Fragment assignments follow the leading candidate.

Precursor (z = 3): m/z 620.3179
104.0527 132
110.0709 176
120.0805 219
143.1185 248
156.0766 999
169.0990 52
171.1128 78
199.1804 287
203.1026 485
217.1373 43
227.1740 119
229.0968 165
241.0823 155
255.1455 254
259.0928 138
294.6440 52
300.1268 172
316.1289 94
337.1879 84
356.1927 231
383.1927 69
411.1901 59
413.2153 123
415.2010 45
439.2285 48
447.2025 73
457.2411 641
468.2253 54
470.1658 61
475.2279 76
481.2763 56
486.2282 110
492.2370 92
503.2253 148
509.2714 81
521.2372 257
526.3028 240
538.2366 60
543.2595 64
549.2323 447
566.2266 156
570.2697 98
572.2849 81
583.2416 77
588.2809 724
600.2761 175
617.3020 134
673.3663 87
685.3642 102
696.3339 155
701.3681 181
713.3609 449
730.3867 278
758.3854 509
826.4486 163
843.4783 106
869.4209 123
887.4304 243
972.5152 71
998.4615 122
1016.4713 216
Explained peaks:
imm(M)	104.0527
imm(H)	110.0709
imm(F)	120.0805
int GI-28	143.1185
y1	156.0766
int GI	171.1128
a2	199.1804
int TT	203.1026
b2	227.1740
int EE-18	241.0823
y2	255.1455
int EE	259.0928
y5^2+	294.6440
y3	356.1927
int INNA	413.2153
y4-18	439.2285
y4	457.2411
b5-17	509.2714
b5	526.3028
y5-18	570.2697
y5	588.2809
b6	673.3663
y6	701.3681
b7-17	713.3609
b7	730.3867
y7	758.3854
b8-17	826.4486
b8	843.4783
y8-18	869.4209
y8	887.4304
b9	972.5152
y9-18	998.4615
y9	1016.4713
Peptide matches:
* IINNAFGIEEGLMTTVH | firm
Modified residues: none
Calculated mass: 1857.9295 Da
Error: +1.3 ppm
Backbone bonds with an ion: 13 of 16
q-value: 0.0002
Precursor neutral mass: 1857.932 Da
Termini: one end was not made by the enzyme
Order not shown by the fragments: N3-A5

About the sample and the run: Protein cleavage by trypsin.